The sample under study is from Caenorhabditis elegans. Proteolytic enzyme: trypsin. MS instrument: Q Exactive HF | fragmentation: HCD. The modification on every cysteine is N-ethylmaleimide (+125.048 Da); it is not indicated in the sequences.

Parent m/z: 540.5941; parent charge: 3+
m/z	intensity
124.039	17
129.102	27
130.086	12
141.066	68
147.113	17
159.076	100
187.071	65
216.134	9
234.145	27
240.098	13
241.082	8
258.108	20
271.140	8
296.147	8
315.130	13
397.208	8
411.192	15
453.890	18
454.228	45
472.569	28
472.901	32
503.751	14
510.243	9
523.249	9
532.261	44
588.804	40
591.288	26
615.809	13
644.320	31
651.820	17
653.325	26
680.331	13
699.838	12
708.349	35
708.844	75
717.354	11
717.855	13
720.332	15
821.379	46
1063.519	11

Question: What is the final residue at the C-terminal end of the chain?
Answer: Lysine, symbol K.

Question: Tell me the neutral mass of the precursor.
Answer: Taking the proton mass 1.00728 off the m/z and then multiplying by 3 gives 1618.760 Da.

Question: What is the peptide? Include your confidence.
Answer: GEQELK[+114.0429]TEHGYSK
Est. probability: 0.99

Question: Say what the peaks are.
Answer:
mz,ion
147.113,y1
234.145,y2
397.208,y3
454.228,y4
591.288,y5
296.147,y5^2+
720.332,y6
821.379,y7
411.192,y7^2+
1063.519,y8
532.261,y8^2+
588.804,y9^2+
653.325,y10^2+
717.354,y11^2+
187.071,b2
315.130,b3
129.102,y1-18
130.086,y1-17
216.134,y2-18
644.320,y10-18^2+
708.349,y11-18^2+
708.844,y11-17^2+
159.076,a2
240.098,internal EQ-18
258.108,internal EQ
717.855,y11^2+ iso1